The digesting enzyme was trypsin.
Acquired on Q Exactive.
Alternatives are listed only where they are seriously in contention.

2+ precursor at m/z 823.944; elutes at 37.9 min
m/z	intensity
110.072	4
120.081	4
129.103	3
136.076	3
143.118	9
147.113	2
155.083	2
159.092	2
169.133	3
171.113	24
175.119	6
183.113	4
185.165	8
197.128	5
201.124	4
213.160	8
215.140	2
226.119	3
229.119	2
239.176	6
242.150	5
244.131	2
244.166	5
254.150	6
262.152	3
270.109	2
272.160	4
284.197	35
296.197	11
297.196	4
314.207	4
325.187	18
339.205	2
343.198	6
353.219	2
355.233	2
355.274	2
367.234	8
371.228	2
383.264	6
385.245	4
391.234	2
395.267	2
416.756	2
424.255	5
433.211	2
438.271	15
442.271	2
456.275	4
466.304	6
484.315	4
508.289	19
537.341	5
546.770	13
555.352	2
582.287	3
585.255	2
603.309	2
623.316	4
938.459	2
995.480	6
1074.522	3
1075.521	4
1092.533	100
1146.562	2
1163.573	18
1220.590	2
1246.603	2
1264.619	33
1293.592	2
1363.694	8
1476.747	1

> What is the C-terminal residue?
R = arginine.

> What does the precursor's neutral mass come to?
1645.873 Da, where the mass equals 2 times (m/z − 1.00728).

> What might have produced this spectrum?
AVIVTAPGDTVDFVSR
Confidence: near certain

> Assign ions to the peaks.
175.119 y1
262.152 y2
508.289 y4
623.316 y5
938.459 y8
995.480 y9
1092.533 y10
546.770 y10++
1163.573 y11
582.287 y11++
1264.619 y12
1363.694 y13
171.113 b2
284.197 b3
383.264 b4
484.315 b5
555.352 b6
1074.522 y10-H2O
1246.603 y12-H2O
466.304 b5-H2O
537.341 b6-H2O
143.118 a2
355.274 a4
155.083 internal-PG
183.113 internal-VT-H2O
185.165 internal-VI-CO
201.124 internal-VT
213.160 internal-VI
226.119 internal-APG
254.150 internal-VTA-H2O
270.109 internal-PGD
272.160 internal-VTA
296.197 internal-IVT-H2O
314.207 internal-IVT
385.245 internal-IVTA
585.255 internal-PGDTVD
120.081 imm. F
1075.521 y10-H2O isotope

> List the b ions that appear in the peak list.
b2, b3, b4, b5 and b6.

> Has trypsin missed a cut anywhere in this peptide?
No missed cleavages.

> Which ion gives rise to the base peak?
m/z 1092.533 represents y10, namely the last 10 residues (PGDTVDFVSR), charge 1+.

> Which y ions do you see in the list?
y1, y2, y4, y5, y8, y9, y10, y11, y12 and y13.